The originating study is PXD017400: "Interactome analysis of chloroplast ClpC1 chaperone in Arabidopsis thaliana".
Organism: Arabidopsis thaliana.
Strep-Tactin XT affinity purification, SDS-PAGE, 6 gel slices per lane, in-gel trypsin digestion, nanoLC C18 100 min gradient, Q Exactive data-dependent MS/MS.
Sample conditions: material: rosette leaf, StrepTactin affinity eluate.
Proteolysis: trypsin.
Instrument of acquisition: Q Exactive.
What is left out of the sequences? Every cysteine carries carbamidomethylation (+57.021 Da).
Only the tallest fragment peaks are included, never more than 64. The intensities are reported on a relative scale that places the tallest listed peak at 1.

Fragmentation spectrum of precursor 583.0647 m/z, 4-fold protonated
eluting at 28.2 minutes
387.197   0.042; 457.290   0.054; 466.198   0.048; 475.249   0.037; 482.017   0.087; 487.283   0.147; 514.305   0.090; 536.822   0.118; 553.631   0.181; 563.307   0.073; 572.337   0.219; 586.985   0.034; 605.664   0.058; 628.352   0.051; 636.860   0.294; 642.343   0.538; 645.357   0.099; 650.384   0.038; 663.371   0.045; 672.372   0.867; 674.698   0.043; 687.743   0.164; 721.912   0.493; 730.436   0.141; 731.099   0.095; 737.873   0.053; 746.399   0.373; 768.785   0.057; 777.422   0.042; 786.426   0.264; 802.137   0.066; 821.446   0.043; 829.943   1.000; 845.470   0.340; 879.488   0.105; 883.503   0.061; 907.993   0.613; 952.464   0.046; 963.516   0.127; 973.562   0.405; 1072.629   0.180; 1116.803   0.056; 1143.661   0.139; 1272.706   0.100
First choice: AAMLQGVSEVAEAVKVTMGPKGR
ID confidence: firm, 99%
Formula: C99H173N29O31S2
Monoisotopic mass: 2328.2294 Da
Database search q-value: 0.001
Neutral mass: 2328.230 Da
Order not shown by the fragments: A1-Q5, P20-R23
Marked peaks: 457.290 [y4] | 514.305 [y5] | 645.357 [y6] | 746.399 [y7] | 845.470 [y8] | 973.562 [y9] | 487.283 [y9++] | 1072.629 [y10] | 536.822 [y10++] | 1143.661 [y11] | 572.337 [y11++] | 1272.706 [y12] | 636.860 [y12++] | 672.372 [y13++] | 721.912 [y14++] | 786.426 [y15++] | 829.943 [y16++] | 553.631 [y16+++] | 879.488 [y17++] | 907.993 [y18++] | 605.664 [y18+++] | 628.352 [y12-NH3++] | 663.371 [y13-H2O++] | 777.422 [y15-H2O++] | 821.446 [y16-NH3++] | 963.516 [y19-NH3++]